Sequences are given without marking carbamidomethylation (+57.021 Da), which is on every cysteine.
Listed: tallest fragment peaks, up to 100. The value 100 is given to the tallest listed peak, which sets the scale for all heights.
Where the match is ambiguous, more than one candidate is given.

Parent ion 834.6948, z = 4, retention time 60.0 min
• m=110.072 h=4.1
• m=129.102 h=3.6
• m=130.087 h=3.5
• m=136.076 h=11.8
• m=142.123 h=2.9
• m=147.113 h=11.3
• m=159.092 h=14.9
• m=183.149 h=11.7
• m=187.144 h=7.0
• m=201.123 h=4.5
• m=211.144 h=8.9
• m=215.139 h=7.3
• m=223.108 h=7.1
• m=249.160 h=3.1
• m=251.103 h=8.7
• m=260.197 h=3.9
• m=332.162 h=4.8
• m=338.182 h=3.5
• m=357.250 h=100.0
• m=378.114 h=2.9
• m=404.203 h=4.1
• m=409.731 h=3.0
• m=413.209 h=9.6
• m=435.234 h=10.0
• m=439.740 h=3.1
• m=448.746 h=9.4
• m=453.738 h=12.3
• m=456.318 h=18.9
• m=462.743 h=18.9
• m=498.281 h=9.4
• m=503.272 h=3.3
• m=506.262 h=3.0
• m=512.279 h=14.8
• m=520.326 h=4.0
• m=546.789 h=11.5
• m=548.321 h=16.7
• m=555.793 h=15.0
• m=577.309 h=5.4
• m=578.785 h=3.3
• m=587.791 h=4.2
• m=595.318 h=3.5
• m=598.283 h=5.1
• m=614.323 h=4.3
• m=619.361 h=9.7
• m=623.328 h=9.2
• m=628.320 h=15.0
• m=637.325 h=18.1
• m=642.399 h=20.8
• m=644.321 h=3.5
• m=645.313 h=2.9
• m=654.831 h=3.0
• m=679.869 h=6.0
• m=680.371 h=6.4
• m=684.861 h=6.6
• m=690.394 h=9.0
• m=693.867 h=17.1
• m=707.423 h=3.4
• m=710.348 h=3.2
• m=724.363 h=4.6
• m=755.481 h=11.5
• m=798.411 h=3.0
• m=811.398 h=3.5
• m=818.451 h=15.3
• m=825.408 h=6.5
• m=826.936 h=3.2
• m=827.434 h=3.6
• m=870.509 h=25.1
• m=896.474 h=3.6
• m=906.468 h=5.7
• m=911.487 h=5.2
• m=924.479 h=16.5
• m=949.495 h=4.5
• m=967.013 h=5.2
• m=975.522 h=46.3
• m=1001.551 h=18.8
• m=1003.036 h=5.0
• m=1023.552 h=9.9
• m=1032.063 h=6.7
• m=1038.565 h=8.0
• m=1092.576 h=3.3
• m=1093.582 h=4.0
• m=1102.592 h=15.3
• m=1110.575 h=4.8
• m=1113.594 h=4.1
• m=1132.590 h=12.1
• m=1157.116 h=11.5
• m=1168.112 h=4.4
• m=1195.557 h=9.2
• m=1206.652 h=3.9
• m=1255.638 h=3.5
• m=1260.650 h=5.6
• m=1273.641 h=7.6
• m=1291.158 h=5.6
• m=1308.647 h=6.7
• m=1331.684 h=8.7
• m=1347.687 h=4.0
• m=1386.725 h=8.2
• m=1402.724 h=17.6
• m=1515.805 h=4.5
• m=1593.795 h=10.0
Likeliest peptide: LTDKHETVVSYLPLSHIAAQMMDIWVPIK
Assignment confidence: very strong
Also possible: nothing close
Chemical formula: C153H243N37O42S2; Species: Homo sapiens; Measured neutral mass: 3334.750 Da
Interpreted peaks:
357.25 y3
975.52 y17++
870.51 y7
642.40 y5
456.32 y4
462.74 b8++
1001.55 y8
637.33 b11++
1402.72 y12
693.87 b12++
548.32 internal PLSHI
924.48 b8
1102.59 b20++
628.32 b11-H2O++
555.79 b10++
159.09 imm W
512.28 b9++
453.74 b8-H2O++
1132.59 y9
136.08 imm Y
183.15 internal LP-CO
1157.12 y20++
546.79 b10-H2O++
755.48 y6
147.11 y1
435.23 internal PLSH
1023.55 b9
619.36 internal PLSHIA
413.21 b7++
211.14 internal LP
251.10 internal SY
1331.68 y11
1386.73 b12
1038.57 b19++
1273.64 b11
215.14 b2
223.11 internal SY-CO
187.14 a2
1032.06 y18++
684.86 b12-H2O++
825.41 b7
906.47 b8-H2O
1260.65 y10
577.31 b5-H2O
967.01 y17-NH3++
1003.04 b18++
1110.58 b10
724.36 b6
201.12 internal TV
1515.81 y13
1168.11 b21++
110.07 imm H
404.20 b7-H2O++
1113.59 y19++
1347.69 b24++
1093.58 b20-H2O++
260.20 y2
1206.65 y21++
129.10 y1-H2O
827.43 y14++ isotope
1255.64 b11-H2O
338.18 internal LSH
595.32 b5
130.09 y1-NH3
1092.58 b10-H2O
503.27 b9-H2O++
826.94 y14++
378.11 internal MMD

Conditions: The material is from Homo sapiens. Digested with trypsin. MS2 fragmentation method: HCD.